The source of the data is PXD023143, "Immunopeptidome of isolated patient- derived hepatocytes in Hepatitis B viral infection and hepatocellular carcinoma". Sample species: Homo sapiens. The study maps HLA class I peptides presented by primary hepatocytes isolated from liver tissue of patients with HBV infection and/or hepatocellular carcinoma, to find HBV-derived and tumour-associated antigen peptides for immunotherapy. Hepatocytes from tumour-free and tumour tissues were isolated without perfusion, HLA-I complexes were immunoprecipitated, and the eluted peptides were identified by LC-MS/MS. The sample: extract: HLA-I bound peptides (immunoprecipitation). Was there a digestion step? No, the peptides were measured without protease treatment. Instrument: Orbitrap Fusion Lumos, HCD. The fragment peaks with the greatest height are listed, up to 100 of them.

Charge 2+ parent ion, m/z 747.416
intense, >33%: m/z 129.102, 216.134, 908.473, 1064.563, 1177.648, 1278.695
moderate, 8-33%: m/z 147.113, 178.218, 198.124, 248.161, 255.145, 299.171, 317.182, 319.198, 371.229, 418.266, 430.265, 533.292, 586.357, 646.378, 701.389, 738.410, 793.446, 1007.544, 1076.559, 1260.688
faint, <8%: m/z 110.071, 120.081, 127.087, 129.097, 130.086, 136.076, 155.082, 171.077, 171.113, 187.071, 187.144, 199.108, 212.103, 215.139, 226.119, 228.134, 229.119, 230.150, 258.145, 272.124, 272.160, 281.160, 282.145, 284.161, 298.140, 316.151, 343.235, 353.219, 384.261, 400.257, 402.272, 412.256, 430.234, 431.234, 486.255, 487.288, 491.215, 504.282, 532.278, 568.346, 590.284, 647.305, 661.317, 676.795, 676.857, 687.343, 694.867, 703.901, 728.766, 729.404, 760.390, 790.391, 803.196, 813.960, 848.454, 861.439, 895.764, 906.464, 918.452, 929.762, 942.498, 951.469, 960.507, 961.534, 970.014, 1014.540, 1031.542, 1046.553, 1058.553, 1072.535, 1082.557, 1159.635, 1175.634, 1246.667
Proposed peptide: SKTLGVDFIDVATK
Reliability: high, 99%
Elemental formula: C67H112N16O22
From protein: Carbamoyl-phosphate synthase [ammonia], mitochondrial (CPS1, P31327)
Residues: 1268-1281
Species: Homo sapiens
Residues whose order the peaks leave open: none
Identified fragments:
mz,ion
147.113,y1 +K
248.161,y2 +T
319.198,y3 +A
418.266,y4 +V
533.292,y5 +D
646.378,y6 +I
793.446,y7 +F
908.473,y8 +D
1007.544,y9 +V
1064.563,y10 +G
1177.648,y11 +L
1278.695,y12 +T
703.901,y13^2 +K
216.134,b2 +SK
317.182,b3 +T
430.265,b4 +L
487.288,b5 +G
586.357,b6 +V
701.389,b7 +D
848.454,b8 +F
961.534,b9 +I
1076.559,b10 +D
1175.634,b11 +V
1246.667,b12 +A
129.102,y1-H2O
130.086,y1-NH3
230.150,y2-H2O
400.257,y4-H2O
1046.553,y10-H2O
1159.635,y11-H2O
1260.688,y12-H2O
198.124,b2-H2O
199.108,b2-NH3
299.171,b3-H2O
412.256,b4-H2O
568.346,b6-H2O
1058.553,b10-H2O
402.272,a4
738.410,p-H2O^2
171.113,internal-LG
187.144,internal-TL-CO
215.139,internal-TL
229.119,internal-ID
272.124,internal-GVD
272.160,internal-TLG
343.235,internal-KTL
371.229,internal-TLGV
491.215,internal-DFID
120.081,imm(F)